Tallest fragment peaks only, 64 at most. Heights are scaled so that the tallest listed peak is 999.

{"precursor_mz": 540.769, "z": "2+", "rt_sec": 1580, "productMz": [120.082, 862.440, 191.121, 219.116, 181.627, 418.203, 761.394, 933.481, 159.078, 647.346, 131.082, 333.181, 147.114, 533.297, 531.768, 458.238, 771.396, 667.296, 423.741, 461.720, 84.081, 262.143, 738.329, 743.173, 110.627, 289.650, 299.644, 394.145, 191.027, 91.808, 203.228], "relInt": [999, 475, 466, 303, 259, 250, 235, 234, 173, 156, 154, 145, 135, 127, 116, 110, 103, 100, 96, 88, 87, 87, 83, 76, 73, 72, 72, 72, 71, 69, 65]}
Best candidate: FATNNSLADK (high)
Chemical formula: C46H73N13O17; Calculated mass: 1079.5247 Da; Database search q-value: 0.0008; Observed mass: 1079.523 Da; Residues the ladder does not order: S6-L7
Peak labels: 84.081 -> imm(K-NH3); 120.082 -> imm(F); 147.114 -> y1; 191.121 -> a2; 219.116 -> b2; 262.143 -> y2; 333.181 -> y3; 458.238 -> y9-H2O++; 531.768 -> precursor-H2O++; 533.297 -> y5; 647.346 -> y6; 761.394 -> y7; 862.440 -> y8; 933.481 -> y9

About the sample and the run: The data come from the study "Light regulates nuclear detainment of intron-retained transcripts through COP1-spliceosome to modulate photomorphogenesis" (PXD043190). Derived from Arabidopsis thaliana. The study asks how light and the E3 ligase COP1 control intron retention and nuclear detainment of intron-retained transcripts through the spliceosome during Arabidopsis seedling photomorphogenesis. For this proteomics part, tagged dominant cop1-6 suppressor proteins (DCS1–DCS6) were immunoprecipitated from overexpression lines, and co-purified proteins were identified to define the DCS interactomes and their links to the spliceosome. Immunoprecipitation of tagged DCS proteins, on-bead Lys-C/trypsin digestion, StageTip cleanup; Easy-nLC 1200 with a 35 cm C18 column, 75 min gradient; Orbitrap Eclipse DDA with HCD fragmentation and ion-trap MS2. Recorded for this sample: genotype: DCS3 overexpression (HA tag); treatment: immunoprecipitation bait DCS3 (HA tag). Proteins were proteolysed with trypsin. The peptide ions were fragmented by HCD.